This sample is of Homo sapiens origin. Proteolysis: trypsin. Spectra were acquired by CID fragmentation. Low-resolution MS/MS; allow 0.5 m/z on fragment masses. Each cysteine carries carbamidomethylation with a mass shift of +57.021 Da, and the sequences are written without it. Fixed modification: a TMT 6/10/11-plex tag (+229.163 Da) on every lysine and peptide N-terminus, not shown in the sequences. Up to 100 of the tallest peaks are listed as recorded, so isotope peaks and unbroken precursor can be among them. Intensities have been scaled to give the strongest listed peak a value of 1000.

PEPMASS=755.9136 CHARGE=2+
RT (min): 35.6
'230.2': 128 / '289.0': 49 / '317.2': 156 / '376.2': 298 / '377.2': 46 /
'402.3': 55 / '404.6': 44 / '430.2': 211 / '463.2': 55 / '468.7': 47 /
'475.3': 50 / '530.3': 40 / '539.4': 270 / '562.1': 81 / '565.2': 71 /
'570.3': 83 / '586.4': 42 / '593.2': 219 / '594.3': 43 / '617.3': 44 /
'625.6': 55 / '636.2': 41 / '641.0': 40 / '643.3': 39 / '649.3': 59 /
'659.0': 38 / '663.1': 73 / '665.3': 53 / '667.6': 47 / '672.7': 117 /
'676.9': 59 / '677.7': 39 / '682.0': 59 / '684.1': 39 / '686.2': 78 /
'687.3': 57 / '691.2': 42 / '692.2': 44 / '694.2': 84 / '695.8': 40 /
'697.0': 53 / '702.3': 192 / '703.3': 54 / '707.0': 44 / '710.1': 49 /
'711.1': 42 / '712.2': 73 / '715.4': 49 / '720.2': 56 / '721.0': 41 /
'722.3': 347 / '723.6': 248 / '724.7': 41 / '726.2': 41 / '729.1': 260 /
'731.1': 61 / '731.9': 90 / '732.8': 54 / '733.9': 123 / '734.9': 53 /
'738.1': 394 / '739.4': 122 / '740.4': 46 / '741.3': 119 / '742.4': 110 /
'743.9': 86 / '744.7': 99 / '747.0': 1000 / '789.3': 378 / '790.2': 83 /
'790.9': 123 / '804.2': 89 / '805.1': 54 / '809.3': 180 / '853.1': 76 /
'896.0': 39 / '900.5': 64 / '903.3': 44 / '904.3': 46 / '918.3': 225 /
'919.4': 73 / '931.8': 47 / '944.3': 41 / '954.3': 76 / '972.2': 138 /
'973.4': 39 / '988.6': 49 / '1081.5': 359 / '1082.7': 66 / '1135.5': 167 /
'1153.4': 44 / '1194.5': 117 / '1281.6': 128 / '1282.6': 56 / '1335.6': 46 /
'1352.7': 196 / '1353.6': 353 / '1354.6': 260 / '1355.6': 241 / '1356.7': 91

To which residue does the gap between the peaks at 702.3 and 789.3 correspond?
The residue matching the gap of 87.0 is serine (S), residue mass 87.0.

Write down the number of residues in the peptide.
Its length is 8 residues.

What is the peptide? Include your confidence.
SLYESYYK
Chance of being right: 0.99
Other candidates: none

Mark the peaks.
747.0 precursor-H2O 2+, 789.3 y4, 1081.5 y6, 722.3 b4, 376.2 y1, 539.4 y2, 918.3 y5, 593.2 b3, 430.2 b2, 702.3 y3, 809.3 b5, 1135.5 b7, 317.2 b1, 1194.5 y7, 790.2 y4 isotope, 954.3 b6-H2O, 919.4 y5 isotope, 565.2 a3, 1082.7 y6 isotope, 900.5 y5-H2O, 703.3 y3 isotope, 377.2 y1 isotope, 594.3 b3 isotope

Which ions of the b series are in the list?
b1, b2, b3, b4, b5 and b7.

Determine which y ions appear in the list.
y1, y2, y3, y4, y5, y6 and y7.

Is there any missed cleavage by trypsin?
None present.